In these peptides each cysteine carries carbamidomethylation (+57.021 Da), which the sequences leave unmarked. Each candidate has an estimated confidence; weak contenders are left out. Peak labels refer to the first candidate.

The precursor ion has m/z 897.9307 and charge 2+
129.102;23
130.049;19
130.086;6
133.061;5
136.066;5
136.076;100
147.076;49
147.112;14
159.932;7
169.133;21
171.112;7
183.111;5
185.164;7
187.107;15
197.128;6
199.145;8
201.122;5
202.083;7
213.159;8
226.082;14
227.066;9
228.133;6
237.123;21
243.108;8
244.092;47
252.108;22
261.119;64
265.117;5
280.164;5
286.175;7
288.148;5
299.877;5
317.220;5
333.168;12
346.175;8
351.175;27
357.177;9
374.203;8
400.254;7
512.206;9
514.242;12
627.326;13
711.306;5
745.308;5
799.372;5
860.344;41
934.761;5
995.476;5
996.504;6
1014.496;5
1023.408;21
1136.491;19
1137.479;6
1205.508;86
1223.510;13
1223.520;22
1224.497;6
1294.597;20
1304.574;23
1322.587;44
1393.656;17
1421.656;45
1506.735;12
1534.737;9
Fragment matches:
147.076 → y1 +Q
261.119 → y2 +N
374.203 → y3 +L
288.148 → b2 +RM
745.308 → b6
860.344 → b7 +D
1023.408 → b8 +Y
512.206 → b8^2+
1136.491 → b9 +L
1223.520 → b10 +S
1322.587 → b11 +V
1421.656 → b12 +V
1534.737 → b13 +L
130.049 → y1-NH3
243.108 → y2-H2O
244.092 → y2-NH3
357.177 → y3-NH3
1205.508 → b10-H2O
1304.574 → b11-H2O
1294.597 → a11
1393.656 → a12
1506.735 → a13
183.111 → LS-H2O internal
185.164 → VL-CO internal
187.107 → SV internal
199.145 → VV internal
201.122 → LS internal
213.159 → VL internal
228.133 → LN internal
286.175 → SVV internal
136.076 → immonium Y
Top candidate: RMPCAEDYLSVVLNQ
Match probability: 99%
PTMs: only the fixed ones
Formula: C76H123N21O25S2
Monoisotopic mass: 1793.8440 Da
Precursor mass error: +1.6 ppm
Explained intensity: 70%
Cleavages seen: 10 of 14
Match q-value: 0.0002
Source protein: Albumin (ALB, P02768)
Precursor neutral mass: 1793.847 Da
Cleavage: one end was not made by the enzyme
Order taken from the database: R1-M2, P3-E6

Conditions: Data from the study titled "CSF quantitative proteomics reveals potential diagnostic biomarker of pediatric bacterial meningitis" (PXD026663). The sample was prepared from Homo sapiens. Experimental condition: material: cerebrospinal fluid. The digestion used trypsin. Acquisition was done on Q Exactive. Where isotope peaks gave a fragment's charge, it was converted to its singly charged m/z.